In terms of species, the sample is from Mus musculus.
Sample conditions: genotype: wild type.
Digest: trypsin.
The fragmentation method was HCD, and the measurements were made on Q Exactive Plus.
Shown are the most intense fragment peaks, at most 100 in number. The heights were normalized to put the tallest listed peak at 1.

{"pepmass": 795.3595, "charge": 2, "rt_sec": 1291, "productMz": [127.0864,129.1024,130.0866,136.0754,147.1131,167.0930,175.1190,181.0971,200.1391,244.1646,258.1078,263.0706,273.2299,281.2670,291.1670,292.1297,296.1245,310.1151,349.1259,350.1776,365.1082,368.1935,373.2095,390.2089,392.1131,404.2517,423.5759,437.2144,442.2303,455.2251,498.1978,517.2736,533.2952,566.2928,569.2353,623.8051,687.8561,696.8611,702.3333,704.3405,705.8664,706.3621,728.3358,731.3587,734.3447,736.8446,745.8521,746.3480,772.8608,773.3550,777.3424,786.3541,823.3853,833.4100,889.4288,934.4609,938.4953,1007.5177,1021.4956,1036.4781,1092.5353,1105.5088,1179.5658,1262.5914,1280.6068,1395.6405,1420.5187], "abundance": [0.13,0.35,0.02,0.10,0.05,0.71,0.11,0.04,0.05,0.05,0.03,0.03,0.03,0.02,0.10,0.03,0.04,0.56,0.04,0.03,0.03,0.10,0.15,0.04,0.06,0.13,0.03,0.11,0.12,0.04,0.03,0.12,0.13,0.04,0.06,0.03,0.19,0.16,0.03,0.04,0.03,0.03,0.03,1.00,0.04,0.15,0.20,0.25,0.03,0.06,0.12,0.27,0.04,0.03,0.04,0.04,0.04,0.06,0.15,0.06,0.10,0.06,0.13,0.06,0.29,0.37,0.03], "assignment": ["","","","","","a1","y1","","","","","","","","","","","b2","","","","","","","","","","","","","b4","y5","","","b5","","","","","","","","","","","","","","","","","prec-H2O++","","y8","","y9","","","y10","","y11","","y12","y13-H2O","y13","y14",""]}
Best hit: H[Carbamidomethyl]DTSASTQSTPASSR, 60% / [Carbamidomethyl]-HDTSASTQSTPASSR, 30%
The fragments leave the site open.
Protein match: Spectrin beta chain, non-erythrocytic 1 (Sptbn1, Q62261)
Protein positions: 2310-2324
Taxon: Mus musculus
Observed mass: 1588.704 Da